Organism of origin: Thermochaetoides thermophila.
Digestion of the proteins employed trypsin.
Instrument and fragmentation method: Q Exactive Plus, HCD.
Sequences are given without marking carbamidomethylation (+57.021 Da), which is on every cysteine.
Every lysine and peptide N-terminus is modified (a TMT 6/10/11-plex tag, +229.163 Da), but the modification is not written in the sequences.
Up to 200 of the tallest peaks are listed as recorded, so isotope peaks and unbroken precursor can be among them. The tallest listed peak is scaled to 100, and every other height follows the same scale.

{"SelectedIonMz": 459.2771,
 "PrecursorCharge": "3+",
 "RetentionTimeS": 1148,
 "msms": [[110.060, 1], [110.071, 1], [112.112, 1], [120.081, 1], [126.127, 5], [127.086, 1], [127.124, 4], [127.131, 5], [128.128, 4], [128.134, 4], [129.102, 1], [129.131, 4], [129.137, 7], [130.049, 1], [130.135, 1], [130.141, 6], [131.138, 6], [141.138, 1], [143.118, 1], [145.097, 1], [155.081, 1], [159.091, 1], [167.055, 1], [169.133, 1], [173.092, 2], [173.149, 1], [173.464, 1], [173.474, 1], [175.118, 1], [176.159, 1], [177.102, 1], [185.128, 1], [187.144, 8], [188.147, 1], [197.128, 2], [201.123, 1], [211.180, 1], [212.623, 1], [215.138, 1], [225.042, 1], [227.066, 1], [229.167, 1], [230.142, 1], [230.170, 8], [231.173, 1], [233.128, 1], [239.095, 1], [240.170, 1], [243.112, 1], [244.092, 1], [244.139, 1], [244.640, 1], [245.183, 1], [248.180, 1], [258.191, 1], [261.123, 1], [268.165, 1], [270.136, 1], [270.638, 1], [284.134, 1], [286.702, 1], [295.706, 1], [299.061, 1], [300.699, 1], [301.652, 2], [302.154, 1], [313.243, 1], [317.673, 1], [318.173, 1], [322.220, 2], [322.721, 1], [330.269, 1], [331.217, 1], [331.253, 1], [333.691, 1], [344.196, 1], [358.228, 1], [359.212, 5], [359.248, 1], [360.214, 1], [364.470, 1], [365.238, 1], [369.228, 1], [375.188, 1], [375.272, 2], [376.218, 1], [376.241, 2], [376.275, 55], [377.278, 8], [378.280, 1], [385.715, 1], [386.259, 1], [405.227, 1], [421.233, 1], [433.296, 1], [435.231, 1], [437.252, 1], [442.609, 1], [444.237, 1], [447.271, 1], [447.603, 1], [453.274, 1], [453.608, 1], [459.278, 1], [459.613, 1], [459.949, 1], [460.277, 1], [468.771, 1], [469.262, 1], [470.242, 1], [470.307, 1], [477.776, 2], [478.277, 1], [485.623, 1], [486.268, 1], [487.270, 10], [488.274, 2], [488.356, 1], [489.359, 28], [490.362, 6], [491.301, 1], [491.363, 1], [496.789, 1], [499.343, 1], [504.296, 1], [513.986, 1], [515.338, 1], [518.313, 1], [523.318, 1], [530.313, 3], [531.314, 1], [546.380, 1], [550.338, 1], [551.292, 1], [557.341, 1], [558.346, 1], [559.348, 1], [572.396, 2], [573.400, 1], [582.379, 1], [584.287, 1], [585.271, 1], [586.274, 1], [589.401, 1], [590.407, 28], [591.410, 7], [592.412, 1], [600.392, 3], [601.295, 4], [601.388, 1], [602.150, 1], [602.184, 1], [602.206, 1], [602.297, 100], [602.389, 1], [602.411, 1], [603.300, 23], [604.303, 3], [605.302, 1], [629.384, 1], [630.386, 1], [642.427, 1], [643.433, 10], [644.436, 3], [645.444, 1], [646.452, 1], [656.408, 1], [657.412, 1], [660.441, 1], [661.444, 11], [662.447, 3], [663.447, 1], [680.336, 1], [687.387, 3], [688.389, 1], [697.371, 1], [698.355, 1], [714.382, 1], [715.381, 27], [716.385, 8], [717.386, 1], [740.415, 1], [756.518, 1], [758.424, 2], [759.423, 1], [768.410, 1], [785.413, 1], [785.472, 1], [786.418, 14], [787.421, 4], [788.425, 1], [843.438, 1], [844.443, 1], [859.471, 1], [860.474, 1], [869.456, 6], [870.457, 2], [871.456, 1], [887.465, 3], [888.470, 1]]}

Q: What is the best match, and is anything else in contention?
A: EQDLATLK
Conf.: 99%

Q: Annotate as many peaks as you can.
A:
- b3, 602.297
- y1, 376.275
- y2, 489.359
- y3, 590.407
- b4, 715.381
- b3 isotope, 603.300
- b5, 786.418
- y4, 661.444
- b2, 487.270
- y4-H2O, 643.433
- b4 isotope, 716.385
- tag ion, 230.170
- y1 isotope, 377.278
- internal TL-CO, 187.144
- tag reporter, 129.137
- y3 isotope, 591.410
- tag reporter, 130.141
- y2 isotope, 490.362
- tag reporter, 131.138
- b6-H2O, 869.456
- b1, 359.212
- tag reporter, 127.131
- tag reporter, 126.127
- b5 isotope, 787.421
- tag reporter, 128.134
- tag reporter, 128.128
- tag reporter, 129.131
- tag reporter, 127.124
- b3 2nd isotope, 604.303
- y4 isotope, 662.447
- y4-H2O isotope, 644.436
- a4, 687.387
- b6, 887.465
- a5, 758.424
- b6-H2O isotope, 870.457
- b2 isotope, 488.274
- y4-H2O^2+, 322.220
- y3-H2O, 572.396
- internal AT, 173.092
- internal TL-H2O, 197.128
- y2^2+, 245.183
- b4 2nd isotope, 717.386
- prec-H2O^3+, 453.274
- b3-NH3, 585.271
- prec^3+, 459.278
- internal TL, 215.138
- internal AT-CO, 145.097
- prec^3+ isotope, 459.613
- b6 isotope, 888.470
- a1, 331.217
- b5 2nd isotope, 788.425
- tag ion isotope, 231.173
- y1-NH3, 359.248
- y3 2nd isotope, 592.412
- a4 isotope, 688.389
- internal AT-H2O, 155.081
- a5 isotope, 759.423
- y4-H2O^2+ isotope, 322.721
- internal TL-CO isotope, 188.147
- a6, 859.471
- y2 2nd isotope, 491.363
- b3-H2O, 584.287
- prec^3+ 2nd isotope, 459.949
- y1 2nd isotope, 378.280
- b4-NH3, 698.355
- y5-H2O, 756.518
- b2-NH3, 470.242
- y4-H2O 2nd isotope, 645.444
- prec-H2O^3+ isotope, 453.608
- b1 isotope, 360.214
- b5-H2O, 768.410
- b2-H2O, 469.262
- y3^2+, 295.706
- b4-H2O, 697.371
- y4 2nd isotope, 663.447
- b6-H2O 2nd isotope, 871.456
- b3 3rd isotope, 605.302
- y3-H2O isotope, 573.400
- tag reporter, 130.135
- b3-NH3 isotope, 586.274
- internal LA, 185.128
- y4-H2O 3rd isotope, 646.452
- internal QD, 244.092
- a6 isotope, 860.474
- y3-H2O^2+, 286.702

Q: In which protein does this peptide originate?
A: Endoplasmic reticulum transmembrane protein (CTHT_0058330, G0SCT2, Chaetomium thermophilum), residues 179 to 186.

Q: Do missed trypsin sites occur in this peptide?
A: No, none.